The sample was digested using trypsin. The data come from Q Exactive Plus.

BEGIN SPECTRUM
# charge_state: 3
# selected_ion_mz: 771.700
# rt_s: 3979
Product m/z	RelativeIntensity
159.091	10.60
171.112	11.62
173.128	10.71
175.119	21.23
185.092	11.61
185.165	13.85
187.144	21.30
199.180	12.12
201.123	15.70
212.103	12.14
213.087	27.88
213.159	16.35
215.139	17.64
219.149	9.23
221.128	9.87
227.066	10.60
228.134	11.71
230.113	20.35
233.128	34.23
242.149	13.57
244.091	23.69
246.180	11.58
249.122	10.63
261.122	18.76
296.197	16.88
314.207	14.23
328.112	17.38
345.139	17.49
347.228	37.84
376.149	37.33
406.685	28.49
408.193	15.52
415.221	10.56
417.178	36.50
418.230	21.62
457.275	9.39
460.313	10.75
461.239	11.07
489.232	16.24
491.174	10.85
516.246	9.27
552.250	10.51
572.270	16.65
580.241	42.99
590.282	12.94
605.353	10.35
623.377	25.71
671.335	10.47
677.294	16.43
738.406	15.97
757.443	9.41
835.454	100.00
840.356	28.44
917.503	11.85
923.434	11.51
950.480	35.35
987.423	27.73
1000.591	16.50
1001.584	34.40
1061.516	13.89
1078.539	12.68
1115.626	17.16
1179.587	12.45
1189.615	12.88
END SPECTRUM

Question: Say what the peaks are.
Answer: 233.128: a2 | 246.180: y2 | 261.122: b2 | 296.197: int(ITV-18) | 314.207: int(ITV) | 328.112: int(DPD) | 345.139: int(TQD) | 347.228: y3 | 376.149: int(PDY) | 408.193: int(PYF) | 417.178: int(PTAM(ox)) | 418.230: y7^2 | 460.313: y4 | 489.232: int(PDYI) | 491.174: int(DPDY) | 516.246: b5-64 | 552.250: a5 | 580.241: b5 | 590.282: int(PDYIT) | 623.377: y5 | 677.294: b6 | 738.406: y6 | 835.454: y7 | 840.356: b7 | 923.434: b8-64 | 950.480: y8 | 987.423: b8 | 1061.516: y9-17 | 1078.539: y9 | 1179.587: y10

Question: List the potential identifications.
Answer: YPTAM(ox)PYFFTQDPDYITVK
How sure: confident, 99%

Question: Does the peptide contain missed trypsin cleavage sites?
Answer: Zero missed sites.